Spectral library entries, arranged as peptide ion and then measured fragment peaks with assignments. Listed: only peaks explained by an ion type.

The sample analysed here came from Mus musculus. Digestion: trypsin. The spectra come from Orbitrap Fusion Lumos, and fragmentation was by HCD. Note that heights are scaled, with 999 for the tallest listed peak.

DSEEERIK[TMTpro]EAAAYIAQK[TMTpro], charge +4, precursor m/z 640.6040
102.0547 23 imm(E)
136.0758 305 imm(Y)
157.1333 31 int(IA-CO)
185.1283 28 int(IA)
200.1025 35 int(AQ)
281.6789 62 y2-NH3^2
290.1927 28 y2^2
305.2151 48 intact tag
451.3204 457 y1
474.2464 23 b9^3
497.9245 23 b10^3
561.3691 29 y2-H2O
562.3524 141 y2-NH3
579.3795 254 y2
633.3889 42 y3-NH3
646.3458 41 b8^2
650.4166 306 y3
710.8674 102 b9^2
746.3851 153 b10^2
763.5024 36 y4
781.9034 397 b11^2
808.4136 29 b12-H2O^2
817.4222 999 b12^2
898.9539 580 b13^2
955.4961 92 b14^2
991.0143 26 b15^2
Confidence: 99%

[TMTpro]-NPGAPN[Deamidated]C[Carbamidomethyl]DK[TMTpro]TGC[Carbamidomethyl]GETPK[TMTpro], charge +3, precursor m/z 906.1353
305.2148 161 intact tag
391.2631 217 a1
419.2578 999 b1
451.3187 108 y1
548.3735 561 y2
573.3297 173 b3
616.3756 169 a4
644.3698 376 b4
793.4487 157 y9^2
835.4866 115 y5
856.4539 96 b6
930.9752 231 y11^2
1034.4862 80 b14^2
1037.0140 145 y13^2
1052.5308 93 y7
1101.0419 101 y15^2
1149.5726 294 y16^2
Confidence: 98%

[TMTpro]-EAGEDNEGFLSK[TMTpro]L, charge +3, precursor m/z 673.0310
102.0549 89 imm(E)
120.0809 999 imm(F)
305.2148 456 intact tag
434.2582 223 b1
487.2857 56 b2-H2O
505.2953 194 b2
562.3154 159 b3
564.4049 311 y2
633.4271 76 y3-H2O
651.4370 546 y3
691.3595 306 b4
764.5203 223 y4
788.3743 53 b5-H2O
806.3857 347 b5
920.4277 191 b6
968.6110 55 y6
1049.4751 113 b7
1089.4664 53 b8-NH3
1106.4930 462 b8
1253.5587 80 b9
Confidence: 99%